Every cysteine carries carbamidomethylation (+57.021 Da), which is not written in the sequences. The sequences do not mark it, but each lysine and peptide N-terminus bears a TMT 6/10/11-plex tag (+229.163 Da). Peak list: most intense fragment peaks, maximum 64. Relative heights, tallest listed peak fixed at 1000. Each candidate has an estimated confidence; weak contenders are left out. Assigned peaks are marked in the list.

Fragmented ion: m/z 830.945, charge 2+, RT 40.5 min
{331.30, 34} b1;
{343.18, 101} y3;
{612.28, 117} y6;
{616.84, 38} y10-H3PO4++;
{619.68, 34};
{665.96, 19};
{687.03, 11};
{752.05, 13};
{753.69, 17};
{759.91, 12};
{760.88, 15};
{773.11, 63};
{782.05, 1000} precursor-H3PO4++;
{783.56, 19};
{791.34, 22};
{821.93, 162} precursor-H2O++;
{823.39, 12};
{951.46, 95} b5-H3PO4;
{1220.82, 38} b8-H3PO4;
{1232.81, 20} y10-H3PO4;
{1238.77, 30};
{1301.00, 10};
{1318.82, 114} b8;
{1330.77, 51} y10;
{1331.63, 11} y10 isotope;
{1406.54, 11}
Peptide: TPPKS[+79.9663]PGDPAR (probable, 90%)
Modifications: phosphorylation on S5 | Chemical formula: C64[13C]8H120N17[15N]2O23P | Calculated mass: 1659.8751 Da | Explained intensity: 86% | From protein: Tubulin polymerization-promoting protein (Tppp, Q7TQD2) | Residues: 15-25 | Measured neutral mass: 1659.875 Da

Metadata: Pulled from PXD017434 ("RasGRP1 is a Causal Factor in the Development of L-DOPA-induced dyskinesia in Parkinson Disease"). Sample species: Mus musculus. Striatum lysed in RIPA, acetone precipitated, reduced/alkylated, trypsin digested, TMT labelled and pooled; phosphopeptides enriched with Fe-NTA; nanoLC on PepMap C18 (240 min gradient), Orbitrap Fusion SPS-MS3. Sample conditions: material: striatum; treatment: L-DOPA; extract: phosphopeptide enrichment (Fe-NTA). The sample was digested using trypsin. Which instrument and fragmentation? Orbitrap Fusion and CID. MS2 resolution: low (0.5 m/z tolerance).